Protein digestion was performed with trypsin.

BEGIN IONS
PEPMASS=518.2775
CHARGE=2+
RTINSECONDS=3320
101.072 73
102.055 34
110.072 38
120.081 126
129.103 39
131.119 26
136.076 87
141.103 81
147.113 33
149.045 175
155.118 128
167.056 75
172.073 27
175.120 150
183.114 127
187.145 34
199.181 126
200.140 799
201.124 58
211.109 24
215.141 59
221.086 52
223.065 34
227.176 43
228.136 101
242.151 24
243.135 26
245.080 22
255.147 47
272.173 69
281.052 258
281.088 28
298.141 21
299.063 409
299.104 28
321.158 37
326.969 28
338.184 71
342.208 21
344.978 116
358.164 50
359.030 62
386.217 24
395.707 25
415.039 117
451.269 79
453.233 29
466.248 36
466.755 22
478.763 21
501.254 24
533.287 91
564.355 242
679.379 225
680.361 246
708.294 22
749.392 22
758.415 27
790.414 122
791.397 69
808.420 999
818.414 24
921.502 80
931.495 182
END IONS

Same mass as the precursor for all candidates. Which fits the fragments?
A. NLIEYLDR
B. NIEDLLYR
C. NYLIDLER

Pick B, NIEDLLYR. A count of matched b and y ions gives 4 for A, 8 for B and 2 for C.

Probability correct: 99%
Peak annotations:
  175.120 y1+
  338.184 y2+
  451.269 y3+
  564.355 y4+
  679.379 y5+
  808.420 y6+
  921.502 y7+
  228.136 b2+
  321.158 y2-NH3+
  790.414 y6-H2O+
  791.397 y6-NH3+
  395.707 y6-H2O++
  211.109 b2-NH3+
  680.361 b6-H2O+
  200.140 a2+
  199.181 int LL-CO
  215.141 int IE-CO
  227.176 int LL
  243.135 int IE
  245.080 int ED
  358.164 int IED
  102.055 imm. E
  136.076 imm. Y